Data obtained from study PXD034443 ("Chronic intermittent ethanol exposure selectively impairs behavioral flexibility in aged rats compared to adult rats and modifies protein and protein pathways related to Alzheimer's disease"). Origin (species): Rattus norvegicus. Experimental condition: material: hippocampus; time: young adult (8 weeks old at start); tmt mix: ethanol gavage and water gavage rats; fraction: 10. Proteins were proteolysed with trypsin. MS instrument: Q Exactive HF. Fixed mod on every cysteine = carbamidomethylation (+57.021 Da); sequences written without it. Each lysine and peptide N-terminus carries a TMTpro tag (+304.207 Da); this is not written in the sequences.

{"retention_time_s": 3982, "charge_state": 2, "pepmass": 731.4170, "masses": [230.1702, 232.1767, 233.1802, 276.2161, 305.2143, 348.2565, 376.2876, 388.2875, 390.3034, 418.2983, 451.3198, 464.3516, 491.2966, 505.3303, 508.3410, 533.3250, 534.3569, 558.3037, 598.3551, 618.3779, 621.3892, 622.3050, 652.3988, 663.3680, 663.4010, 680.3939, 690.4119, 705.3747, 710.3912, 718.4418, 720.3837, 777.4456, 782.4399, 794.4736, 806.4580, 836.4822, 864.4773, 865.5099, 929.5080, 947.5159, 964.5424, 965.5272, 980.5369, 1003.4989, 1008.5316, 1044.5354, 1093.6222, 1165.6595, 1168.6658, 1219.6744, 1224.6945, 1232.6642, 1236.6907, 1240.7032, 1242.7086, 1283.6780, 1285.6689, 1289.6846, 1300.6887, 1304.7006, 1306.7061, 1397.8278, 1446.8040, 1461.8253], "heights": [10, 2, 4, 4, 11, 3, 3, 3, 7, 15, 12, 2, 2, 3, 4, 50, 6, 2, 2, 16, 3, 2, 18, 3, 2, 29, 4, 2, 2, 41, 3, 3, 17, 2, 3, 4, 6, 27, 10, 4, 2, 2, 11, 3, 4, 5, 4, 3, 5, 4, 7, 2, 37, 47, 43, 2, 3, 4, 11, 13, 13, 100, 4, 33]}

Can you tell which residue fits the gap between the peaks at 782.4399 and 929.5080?
Gap 147.0681: phenylalanine (F), residue mass 147.0684.

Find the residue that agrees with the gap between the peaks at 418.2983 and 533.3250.
The residue mass of aspartate (D) is 115.0269, which matches the gap of 115.0267.

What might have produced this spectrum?
LDFPSM[Oxidation]K
Conf.: 99%
Close rivals: n/a

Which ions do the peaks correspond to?
451.32 is y1 | 598.36 is y2 | 782.44 is y4 | 929.51 is y5 | 1044.54 is y6 | 418.30 is b1 | 533.33 is b2 | 680.39 is b3 | 777.45 is b4 | 864.48 is b5 | 534.36 is y2-CH4SO | 621.39 is y3-CH4SO | 718.44 is y4-CH4SO | 865.51 is y5-CH4SO | 980.54 is y6-CH4SO | 947.52 is b6-CH4SO | 390.30 is a1 | 505.33 is a2 | 652.40 is a3 | 836.48 is a5 | 1461.83 is parent | 305.21 is tag ion

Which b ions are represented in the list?
b1, b2, b3, b4 and b5.

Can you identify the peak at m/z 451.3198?
m/z 451.3198 = y1; the last residue (K), charge 1+.

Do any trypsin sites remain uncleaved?
It has none.

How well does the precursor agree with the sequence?
By calculation the m/z is 731.4170, which means an error of 0.0 ppm.